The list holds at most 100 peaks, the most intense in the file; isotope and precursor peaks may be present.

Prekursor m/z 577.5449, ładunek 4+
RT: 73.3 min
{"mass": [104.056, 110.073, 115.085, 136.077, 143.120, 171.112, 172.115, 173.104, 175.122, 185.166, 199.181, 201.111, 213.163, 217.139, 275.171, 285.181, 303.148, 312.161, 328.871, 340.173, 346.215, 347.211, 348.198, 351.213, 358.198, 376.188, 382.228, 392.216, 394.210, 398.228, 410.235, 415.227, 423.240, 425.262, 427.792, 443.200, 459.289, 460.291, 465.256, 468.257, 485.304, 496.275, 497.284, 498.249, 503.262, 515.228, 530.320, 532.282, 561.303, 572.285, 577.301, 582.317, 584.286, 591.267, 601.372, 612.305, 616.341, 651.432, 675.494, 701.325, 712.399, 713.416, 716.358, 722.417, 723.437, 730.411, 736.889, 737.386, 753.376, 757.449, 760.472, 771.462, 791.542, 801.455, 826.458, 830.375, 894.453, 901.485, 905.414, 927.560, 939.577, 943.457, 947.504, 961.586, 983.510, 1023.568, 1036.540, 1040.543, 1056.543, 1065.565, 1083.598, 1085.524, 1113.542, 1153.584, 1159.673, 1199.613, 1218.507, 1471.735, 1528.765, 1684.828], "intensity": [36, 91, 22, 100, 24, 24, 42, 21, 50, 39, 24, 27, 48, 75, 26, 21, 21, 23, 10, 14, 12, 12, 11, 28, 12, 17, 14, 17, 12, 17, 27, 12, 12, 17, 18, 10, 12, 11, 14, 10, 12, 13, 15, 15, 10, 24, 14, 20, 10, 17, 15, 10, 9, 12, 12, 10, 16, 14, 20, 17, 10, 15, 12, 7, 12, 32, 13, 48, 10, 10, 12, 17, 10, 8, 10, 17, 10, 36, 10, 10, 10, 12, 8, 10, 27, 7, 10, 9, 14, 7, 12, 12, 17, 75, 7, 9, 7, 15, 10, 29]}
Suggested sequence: MIGLAHPDYRPLLEEYYAR (99%)
Molecular formula: C106H159N27O29S
Theoretical neutral mass: 2306.1518 Da
Backbone bonds with an ion: 9 of 18
Organism: Corynebacterium glutamicum
Observed mass: 2306.150 Da
Fragment ions: imm Y at 136.077, imm H at 110.073, a2 at 217.139, y9 at 1153.584, y1 at 175.122, imm M at 104.056, b13-H2O++ at 730.411, y13 at 1684.828, y5 at 701.325, y4 at 572.285, y6 at 830.375, y8 at 1056.543, y11++ at 736.889, y7 at 943.457, b5-H2O at 468.257, int PLLEE at 582.317

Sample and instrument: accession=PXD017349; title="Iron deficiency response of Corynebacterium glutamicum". The sample comes from Corynebacterium glutamicum ATCC 13032. Experimental condition: strain: ATCC 13032; genotype: wild type; material: cells; medium: glucose minimal medium; time: late exponential phase; treatment: regular iron; dose: 36 µM iron. Proteins were proteolysed with trypsin. Acquisition was done on TripleTOF 6600.